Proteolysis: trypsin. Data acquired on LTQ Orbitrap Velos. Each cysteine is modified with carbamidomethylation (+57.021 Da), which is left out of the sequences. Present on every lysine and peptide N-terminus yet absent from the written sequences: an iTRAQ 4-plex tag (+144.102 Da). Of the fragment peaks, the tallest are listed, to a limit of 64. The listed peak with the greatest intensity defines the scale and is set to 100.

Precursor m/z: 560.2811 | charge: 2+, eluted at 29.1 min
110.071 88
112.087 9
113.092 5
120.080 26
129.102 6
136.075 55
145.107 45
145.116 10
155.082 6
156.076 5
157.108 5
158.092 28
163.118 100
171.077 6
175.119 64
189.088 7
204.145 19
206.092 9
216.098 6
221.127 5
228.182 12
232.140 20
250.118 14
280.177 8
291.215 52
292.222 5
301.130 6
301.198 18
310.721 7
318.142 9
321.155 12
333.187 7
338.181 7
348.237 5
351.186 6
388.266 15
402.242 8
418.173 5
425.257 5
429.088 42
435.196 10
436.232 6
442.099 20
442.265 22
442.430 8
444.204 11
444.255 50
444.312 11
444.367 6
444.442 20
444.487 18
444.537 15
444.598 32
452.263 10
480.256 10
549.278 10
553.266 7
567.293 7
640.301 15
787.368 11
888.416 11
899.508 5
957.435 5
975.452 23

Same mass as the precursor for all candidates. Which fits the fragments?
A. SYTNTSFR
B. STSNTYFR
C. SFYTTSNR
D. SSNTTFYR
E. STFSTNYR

Best fit: E
Matches among the b and y ions: 3 for A, 5 for B, 3 for C, 4 for D and 10 for E.

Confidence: high
Fragment annotation: 175.119 y1, 338.181 y2, 553.266 y4, 640.301 y5, 787.368 y6, 888.416 y7, 232.140 b1, 333.187 b2, 480.256 b3, 567.293 b4, 157.108 y1-H2O, 158.092 y1-NH3, 321.155 y2-NH3, 435.196 y3-NH3, 549.278 b4-H2O, 204.145 a1, 452.263 a3, 112.087 immonium R-NH3, 120.080 immonium F, 136.075 immonium Y, 145.107 tag ion